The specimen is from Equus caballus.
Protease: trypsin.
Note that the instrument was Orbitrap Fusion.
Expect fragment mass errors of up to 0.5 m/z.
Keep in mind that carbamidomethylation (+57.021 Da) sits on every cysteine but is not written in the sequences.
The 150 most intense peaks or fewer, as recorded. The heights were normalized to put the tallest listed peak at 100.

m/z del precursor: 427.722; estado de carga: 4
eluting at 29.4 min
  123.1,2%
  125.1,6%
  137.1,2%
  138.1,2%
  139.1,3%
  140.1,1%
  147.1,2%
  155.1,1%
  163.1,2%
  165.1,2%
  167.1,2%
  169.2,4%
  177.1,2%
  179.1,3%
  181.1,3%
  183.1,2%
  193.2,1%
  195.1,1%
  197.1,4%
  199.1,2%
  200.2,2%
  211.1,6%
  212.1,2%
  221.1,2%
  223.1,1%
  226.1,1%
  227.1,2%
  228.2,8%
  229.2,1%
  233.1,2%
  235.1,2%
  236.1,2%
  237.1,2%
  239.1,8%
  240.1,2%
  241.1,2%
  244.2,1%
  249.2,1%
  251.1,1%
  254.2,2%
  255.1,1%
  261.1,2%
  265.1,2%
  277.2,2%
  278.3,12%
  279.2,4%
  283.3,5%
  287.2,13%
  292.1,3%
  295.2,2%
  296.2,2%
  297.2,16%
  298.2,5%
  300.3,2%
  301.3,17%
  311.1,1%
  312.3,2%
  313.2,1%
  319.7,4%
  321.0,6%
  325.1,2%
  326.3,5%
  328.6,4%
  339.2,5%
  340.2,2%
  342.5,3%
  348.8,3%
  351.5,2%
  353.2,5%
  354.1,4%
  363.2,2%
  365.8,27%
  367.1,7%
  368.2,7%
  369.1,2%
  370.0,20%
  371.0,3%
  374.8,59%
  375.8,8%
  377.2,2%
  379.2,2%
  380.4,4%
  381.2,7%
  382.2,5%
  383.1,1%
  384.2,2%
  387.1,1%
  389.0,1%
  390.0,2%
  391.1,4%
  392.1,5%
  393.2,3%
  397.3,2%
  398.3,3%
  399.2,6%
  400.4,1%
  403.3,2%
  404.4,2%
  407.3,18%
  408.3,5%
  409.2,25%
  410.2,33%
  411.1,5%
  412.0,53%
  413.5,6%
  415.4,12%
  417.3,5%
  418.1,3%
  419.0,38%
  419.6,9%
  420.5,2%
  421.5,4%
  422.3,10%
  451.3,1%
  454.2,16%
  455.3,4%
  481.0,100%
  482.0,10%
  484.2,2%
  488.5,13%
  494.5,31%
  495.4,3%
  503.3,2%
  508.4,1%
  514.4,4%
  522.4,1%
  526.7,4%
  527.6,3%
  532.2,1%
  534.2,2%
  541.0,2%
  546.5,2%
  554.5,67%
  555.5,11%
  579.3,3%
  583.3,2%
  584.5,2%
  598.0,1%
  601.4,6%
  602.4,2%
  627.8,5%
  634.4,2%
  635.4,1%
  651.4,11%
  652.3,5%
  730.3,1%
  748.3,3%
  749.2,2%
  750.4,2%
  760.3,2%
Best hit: ARPEFM[Oxidation]LPVHFYGK - near certain
Modifications: oxidation on M6
Chemical formula: C81H118N20O19S
Calculated mass: 1706.8603 Da
Intensity explained: 43%
Bonds covered: 7 of 13
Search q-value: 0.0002
Protein match: Alpha-1,4 glucan phosphorylase (PYGL, A0A9L0TSV9)
Protein positions: 193-206
Protein's organism: Equus caballus
Measured neutral mass: 1706.859 Da
Ion assignments: y1 (147.1) | b2 (228.2) | a3 (297.2) | b5^2 (301.3) | y3 (367.1) | y9^3 (370.0) | b6^2 (374.8) | y10^3 (419.0) | b7-H2O^2 (422.3) | b4 (454.2) | b4 isotope (455.3) | y8^2 (481.0) | y12^3 (494.5) | y9^2 (554.5) | b5 (601.4) | b5 isotope (602.4) | y5 (651.4) | y5 isotope (652.3) | b6 (748.3)